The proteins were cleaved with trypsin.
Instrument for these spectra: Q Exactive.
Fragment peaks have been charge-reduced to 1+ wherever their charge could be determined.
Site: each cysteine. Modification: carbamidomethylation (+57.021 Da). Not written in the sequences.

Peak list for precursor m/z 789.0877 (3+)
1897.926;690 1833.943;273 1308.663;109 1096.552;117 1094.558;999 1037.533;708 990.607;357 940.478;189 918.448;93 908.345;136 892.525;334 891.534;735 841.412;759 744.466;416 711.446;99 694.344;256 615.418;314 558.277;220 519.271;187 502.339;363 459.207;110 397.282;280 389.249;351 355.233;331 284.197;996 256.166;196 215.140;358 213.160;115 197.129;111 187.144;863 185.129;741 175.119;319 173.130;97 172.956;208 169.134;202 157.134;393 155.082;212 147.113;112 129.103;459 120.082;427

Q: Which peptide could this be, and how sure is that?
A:
- AIVIAPGGFGTM[Oxidation]DEVFELLTLR | secure

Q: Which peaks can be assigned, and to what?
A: 120.08 (imm F), 155.08 (internal-PG), 157.13 (a2), 175.12 (y1), 185.13 (b2), 187.14 (internal-LT-CO), 197.13 (internal-LT-H2O), 213.16 (internal-IV), 215.14 (internal-LT), 284.20 (b3), 389.25 (y3), 397.28 (b4), 502.34 (y4), 615.42 (y5), 744.47 (y6), 891.53 (y7), 940.48 (y17-H2O 2+), 990.61 (y8), 1833.94 (y17-CH4SO), 1897.93 (y17)